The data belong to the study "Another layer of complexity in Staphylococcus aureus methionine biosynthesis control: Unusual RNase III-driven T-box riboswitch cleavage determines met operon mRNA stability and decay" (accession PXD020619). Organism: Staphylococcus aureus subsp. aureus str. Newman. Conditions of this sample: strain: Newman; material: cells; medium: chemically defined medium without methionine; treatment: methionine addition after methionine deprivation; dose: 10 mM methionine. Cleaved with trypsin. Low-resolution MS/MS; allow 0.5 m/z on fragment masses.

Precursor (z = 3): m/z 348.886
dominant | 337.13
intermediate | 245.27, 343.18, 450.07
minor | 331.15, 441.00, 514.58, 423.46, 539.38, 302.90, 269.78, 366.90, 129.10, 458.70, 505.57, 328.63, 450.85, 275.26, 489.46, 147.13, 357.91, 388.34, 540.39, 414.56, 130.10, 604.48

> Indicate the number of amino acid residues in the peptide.
The peptide is 9 residues long.

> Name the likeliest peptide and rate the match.
QAIKDTIKK, probability 99%

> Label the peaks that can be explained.
y1-H2O 129.10, y4^2 245.27, b5-H2O^2 269.78, y5^2 302.90, prec-H2O^3 343.18, y6^2 366.90, y7^2 423.46, b8-H2O^2 441.00, b8^2 or y8-H2O^2 450.07, y8^2 458.70, b5-NH3 539.38, b5-NH3 isotope 540.39